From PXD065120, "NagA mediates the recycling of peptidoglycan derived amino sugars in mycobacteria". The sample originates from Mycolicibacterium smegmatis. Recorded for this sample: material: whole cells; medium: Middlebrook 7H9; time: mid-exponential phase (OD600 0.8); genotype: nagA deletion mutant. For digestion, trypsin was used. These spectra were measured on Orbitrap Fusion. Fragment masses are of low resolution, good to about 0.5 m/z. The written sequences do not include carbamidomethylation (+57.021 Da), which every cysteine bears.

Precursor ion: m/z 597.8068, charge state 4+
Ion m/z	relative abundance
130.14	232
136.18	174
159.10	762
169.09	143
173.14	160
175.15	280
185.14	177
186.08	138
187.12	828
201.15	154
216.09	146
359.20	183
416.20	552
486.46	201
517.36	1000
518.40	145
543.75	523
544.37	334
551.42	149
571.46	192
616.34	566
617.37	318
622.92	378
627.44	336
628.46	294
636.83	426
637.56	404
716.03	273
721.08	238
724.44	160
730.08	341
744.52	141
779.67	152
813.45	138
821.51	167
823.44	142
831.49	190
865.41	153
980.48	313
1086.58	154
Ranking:
#1 SVPVHVNSHEADWVSQVTGIAR: 0.99
Mods: none | Formula: C104H162N32O33 | Error: -0.0 ppm | Backbone bonds with an ion: 10 of 21 | Protein match: Glyoxalase II, GloB (MSMEI_1296, I7FXY9) | Organism: Mycolicibacterium smegmatis
Peak annotations:
175.15 y1
359.20 y3
416.20 y4
517.36 y5
744.52 y7
831.49 y8
187.12 b2
1086.58 b10
543.75 b10 2+
636.83 b12 2+
730.08 b13 2+
779.67 b14 2+
813.45 y8-H2O
169.09 b2-H2O
721.08 b13-H2O 2+
616.34 y6 or y11 2+
159.10 W immonium
518.40 y5 M+1